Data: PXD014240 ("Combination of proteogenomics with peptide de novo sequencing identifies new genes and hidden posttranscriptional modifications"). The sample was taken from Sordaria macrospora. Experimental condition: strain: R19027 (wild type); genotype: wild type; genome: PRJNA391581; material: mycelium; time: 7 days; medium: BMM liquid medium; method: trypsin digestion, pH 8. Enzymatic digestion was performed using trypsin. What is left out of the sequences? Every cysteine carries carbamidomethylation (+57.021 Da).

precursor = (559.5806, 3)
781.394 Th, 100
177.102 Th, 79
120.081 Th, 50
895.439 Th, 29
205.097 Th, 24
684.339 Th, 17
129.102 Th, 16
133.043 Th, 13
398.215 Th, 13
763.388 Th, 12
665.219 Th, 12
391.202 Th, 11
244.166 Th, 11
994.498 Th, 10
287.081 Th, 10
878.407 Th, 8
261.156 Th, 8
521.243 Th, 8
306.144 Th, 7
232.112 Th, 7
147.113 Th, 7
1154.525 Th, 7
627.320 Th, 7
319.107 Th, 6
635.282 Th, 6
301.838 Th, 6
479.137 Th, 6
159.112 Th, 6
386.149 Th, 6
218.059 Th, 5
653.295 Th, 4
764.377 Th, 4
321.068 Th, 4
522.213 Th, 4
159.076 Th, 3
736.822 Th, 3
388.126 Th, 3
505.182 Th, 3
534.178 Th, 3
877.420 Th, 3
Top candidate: GFTGCCVNPGTQHNK
P(correct): 99%
Other candidates: none
Chemical formula: C68H105N23O23S2; Theoretical neutral mass: 1675.7195 Da; Share of listed intensity explained: 86%; Cleavages seen: 10 of 14; Protein: Uncharacterized protein (SMACR_03561, A0A8S9A7P5); Species: Sordaria macrospora; Measured neutral mass: 1675.720 Da; Termini: one end was not made by the enzyme; Order not shown by the fragments: G1-F2, G4-C6, T11-Q12
Peak assignments:
- 781.39: y7
- 177.10: a2
- 120.08: imm. F
- 895.44: y8
- 205.10: b2
- 684.34: y6
- 129.10: y1-H2O
- 133.04: imm. C(cam)
- 398.22: y3
- 763.39: y7-H2O
- 665.22: b6-H2O
- 391.20: y7++
- 994.50: y9
- 878.41: y8-NH3
- 261.16: y2
- 521.24: internal PGTQH
- 306.14: b3
- 147.11: y1
- 627.32: y5
- 319.11: internal TGC
- 479.14: internal TGCC
- 218.06: internal GC
- 321.07: internal CC
- 159.08: internal TG
- 736.82: y13++
- 505.18: b5-H2O
- 534.18: internal CCVN
- 877.42: y8-H2O